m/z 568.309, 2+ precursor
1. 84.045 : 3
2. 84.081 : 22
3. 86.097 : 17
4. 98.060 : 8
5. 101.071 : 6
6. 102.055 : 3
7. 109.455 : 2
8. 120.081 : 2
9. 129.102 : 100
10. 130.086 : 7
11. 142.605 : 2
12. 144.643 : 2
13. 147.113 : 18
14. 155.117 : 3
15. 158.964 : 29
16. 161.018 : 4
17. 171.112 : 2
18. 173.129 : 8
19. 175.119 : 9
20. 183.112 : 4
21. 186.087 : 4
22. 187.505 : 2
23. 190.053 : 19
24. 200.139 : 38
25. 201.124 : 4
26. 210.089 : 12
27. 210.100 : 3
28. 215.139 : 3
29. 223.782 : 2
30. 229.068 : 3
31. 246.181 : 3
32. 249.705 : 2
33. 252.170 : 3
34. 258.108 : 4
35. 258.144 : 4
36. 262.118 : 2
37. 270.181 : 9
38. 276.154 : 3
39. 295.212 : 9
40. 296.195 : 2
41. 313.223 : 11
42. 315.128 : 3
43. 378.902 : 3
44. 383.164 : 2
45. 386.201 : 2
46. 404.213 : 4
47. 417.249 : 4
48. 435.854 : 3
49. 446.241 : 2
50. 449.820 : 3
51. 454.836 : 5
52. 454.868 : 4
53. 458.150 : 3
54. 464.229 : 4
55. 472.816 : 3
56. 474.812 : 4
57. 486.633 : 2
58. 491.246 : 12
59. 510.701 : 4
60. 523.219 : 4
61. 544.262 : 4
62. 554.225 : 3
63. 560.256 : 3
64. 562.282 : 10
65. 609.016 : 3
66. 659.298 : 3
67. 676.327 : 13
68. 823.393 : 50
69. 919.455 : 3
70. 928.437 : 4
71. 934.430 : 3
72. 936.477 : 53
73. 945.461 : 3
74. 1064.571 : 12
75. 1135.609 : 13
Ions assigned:
147.113: y1
276.154: y2
404.213: y3
491.246: y4
562.282: y5
676.327: y6
823.393: y7
936.477: y8
1064.571: y9
200.139: b2
313.223: b3
129.102: y1-H2O
130.086: y1-NH3
258.144: y2-H2O
386.201: y3-H2O
659.298: y6-NH3
919.455: y8-NH3
183.112: b2-NH3
295.212: b3-H2O
296.195: b3-NH3
1135.609: parent
186.087: internal-NA
258.108: internal-QE
262.118: internal-FN
446.241: internal-LFNA
84.045: E-H2O immonium
84.081: K-NH3 immonium
86.097: L/I immonium
101.071: Q immonium
102.055: E immonium
120.081: F immonium
Best match: AKLFNASQEK - 0.99
Chemical formula: C50H82N14O16 | Theoretical neutral mass: 1134.6033 Da | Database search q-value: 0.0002 | Protein: PEFG-CTERM sorting domain-containing protein (NCAV_1599, A0A2K5ASZ0) | Protein's organism: Candidatus Nitrosocaldus

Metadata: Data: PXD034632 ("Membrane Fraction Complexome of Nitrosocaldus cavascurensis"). Organism of origin: Candidatus Nitrosocaldus cavascurensis. The study investigates the subunit composition of the archaeal ammonia monooxygenase (AMO) complex using blue-native PAGE complexome profiling of membrane protein complexes. This dataset covers the thermophilic ammonia-oxidizing archaeon Nitrosocaldus cavascurensis, grown as a bioreactor batch culture; selected gel bands from one membrane preparation were analysed by mass spectrometry. Proteins were proteolysed with trypsin. Instrument of acquisition: Q Exactive HF. Note that fragments of known charge are reported as if singly charged.